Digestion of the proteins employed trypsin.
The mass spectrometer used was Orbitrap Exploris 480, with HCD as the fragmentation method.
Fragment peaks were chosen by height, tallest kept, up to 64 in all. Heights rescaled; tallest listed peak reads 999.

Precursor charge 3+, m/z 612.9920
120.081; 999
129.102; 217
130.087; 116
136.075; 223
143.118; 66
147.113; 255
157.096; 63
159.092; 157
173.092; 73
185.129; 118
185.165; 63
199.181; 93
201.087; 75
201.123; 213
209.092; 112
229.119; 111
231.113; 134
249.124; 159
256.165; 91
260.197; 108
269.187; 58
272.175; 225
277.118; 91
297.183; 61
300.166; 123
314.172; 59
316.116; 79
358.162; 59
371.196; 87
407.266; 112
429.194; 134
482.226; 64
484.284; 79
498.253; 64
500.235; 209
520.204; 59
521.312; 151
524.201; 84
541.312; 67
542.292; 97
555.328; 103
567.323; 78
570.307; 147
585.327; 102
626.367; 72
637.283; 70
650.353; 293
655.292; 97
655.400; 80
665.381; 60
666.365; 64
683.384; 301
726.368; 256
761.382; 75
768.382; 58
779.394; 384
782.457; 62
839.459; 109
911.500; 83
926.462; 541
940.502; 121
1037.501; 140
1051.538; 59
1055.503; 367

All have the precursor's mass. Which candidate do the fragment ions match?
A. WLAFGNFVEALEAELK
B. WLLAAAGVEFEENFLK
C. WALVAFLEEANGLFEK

Answer: B, WLLAAAGVEFEENFLK.

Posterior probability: 0.99
Fragment matches: 120.081 Imm-F, 129.102 y1-H2O, 130.087 y1-NH3, 147.113 y1, 157.096 int GV, 159.092 Imm-W, 185.129 int LA, 201.123 int VE-CO, 229.119 int VE, 249.124 int EF-CO, 256.165 int LAA, 260.197 y2, 272.175 a2, 277.118 int EF, 407.266 y3, 520.204 int FEEN, 521.312 y4, 555.328 b5, 626.367 b6, 650.353 y5, 665.381 b7-H2O, 683.384 b7, 761.382 y6-H2O, 779.394 y6, 782.457 b8, 911.500 b9, 926.462 y7, 1037.501 y8-H2O, 1055.503 y8